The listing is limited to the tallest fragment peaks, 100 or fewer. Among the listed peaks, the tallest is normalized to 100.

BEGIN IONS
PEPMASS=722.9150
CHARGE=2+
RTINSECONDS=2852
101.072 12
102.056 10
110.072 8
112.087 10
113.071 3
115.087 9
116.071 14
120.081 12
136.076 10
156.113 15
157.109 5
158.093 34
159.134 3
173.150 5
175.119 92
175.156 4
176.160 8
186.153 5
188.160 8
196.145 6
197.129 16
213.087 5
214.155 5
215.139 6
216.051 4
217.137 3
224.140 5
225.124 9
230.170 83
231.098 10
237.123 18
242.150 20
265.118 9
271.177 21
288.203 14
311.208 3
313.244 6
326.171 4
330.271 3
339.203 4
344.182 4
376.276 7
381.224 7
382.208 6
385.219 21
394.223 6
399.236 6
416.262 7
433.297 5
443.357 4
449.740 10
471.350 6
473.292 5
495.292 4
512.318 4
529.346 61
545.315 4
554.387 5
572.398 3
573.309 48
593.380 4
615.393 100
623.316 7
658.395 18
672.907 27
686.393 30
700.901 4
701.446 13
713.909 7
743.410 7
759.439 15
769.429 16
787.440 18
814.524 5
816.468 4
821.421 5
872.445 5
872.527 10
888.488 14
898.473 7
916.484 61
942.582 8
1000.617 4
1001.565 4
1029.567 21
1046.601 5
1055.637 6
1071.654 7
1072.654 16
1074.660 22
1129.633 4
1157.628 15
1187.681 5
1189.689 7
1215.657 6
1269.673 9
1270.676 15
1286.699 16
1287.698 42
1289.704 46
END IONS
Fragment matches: [(175.119, "y1"), (288.203, "y2"), (416.262, "y3"), (529.346, "y4"), (658.395, "y5"), (759.439, "y6"), (872.527, "y7"), (573.309, "b2"), (686.393, "b3"), (787.440, "b4"), (394.223, "b4++"), (916.484, "b5"), (1029.567, "b6"), (1157.628, "b7"), (157.109, "y1-H2O"), (158.093, "y1-NH3"), (271.177, "y2-NH3"), (399.236, "y3-NH3"), (512.318, "y4-NH3"), (769.429, "b4-H2O"), (385.219, "b4-H2O++"), (898.473, "b5-H2O"), (449.740, "b5-H2O++"), (545.315, "a2"), (888.488, "a5"), (1129.633, "a7"), (713.909, "parent-H2O++"), (326.171, "int LTE-H2O"), (344.182, "int LTE"), (101.072, "Imm-Q"), (102.056, "Imm-E"), (112.087, "Imm-R-NH3"), (230.170, "tag ion")]
Assignment: [TMT6plex]-DK[Succinyl]LTELQLR
Match confidence: 90%
Mods: a TMT 6/10/11-plex tag on the N-terminus and succinylation on K2 | Chemical formula: C60[13C]4H110N15[15N]O21 | Monoisotopic mass: 1443.8136 Da | Error: +1.3 ppm | Bonds covered: 7 of 8 | Protein's organism: Mus musculus

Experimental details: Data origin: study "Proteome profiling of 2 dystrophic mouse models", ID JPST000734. Biological source: Mus musculus. Conditions of this sample: strain: C57BL/6 background; material: tibialis anterior muscle; health: mixed: healthy and Duchenne muscular dystrophy models; multiplexed genotypes: wild type, mdx, mdx52 (3 mice each); fraction: IEF fraction 22. Digestion protease: trypsin. MS/MS on Q Exactive, fragmentation by HCD.